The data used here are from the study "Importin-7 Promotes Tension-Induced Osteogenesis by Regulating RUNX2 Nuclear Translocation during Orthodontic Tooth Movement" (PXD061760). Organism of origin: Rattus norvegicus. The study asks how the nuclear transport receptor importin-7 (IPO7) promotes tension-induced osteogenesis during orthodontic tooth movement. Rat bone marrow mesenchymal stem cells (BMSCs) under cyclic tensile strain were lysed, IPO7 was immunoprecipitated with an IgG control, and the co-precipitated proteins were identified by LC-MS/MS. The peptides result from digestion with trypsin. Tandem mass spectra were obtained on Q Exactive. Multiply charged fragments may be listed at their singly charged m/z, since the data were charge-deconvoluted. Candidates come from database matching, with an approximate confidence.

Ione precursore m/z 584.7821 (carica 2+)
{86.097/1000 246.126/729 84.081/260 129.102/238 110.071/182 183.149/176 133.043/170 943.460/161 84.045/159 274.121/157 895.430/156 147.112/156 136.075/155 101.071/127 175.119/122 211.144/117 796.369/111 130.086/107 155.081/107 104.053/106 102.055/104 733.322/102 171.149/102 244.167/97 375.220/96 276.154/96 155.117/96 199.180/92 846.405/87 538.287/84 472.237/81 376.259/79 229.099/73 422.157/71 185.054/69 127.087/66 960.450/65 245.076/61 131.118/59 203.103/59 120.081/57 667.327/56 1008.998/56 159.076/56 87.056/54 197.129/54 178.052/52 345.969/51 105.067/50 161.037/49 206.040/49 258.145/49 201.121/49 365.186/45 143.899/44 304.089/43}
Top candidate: C[Carbamidomethyl]LVEEYVEK, 99%
PTMs: carbamidomethylation on C1
Precursor mass error: +1.3 ppm
Intensity explained: 57%
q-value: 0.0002
Ions assigned: y1+ +K at 147.112 | y2+ +E at 276.154 | y3+ +V at 375.220 | y4+ +Y at 538.287 | y5+ +E at 667.327 | y6+ +E at 796.369 | y7+ +V at 895.430 | b2+ +C[Carbamidomethyl]L at 274.121 | y1-H2O+ at 129.102 | y1-NH3+ at 130.086 | y2-H2O+ at 258.145 | a1+ at 133.043 | a2+ at 246.126 | int(EEY) at 422.157 | imm E-H2O at 84.045 | imm K-NH3 at 84.081 | imm L/I at 86.097 | imm E at 102.055 | imm Y at 136.075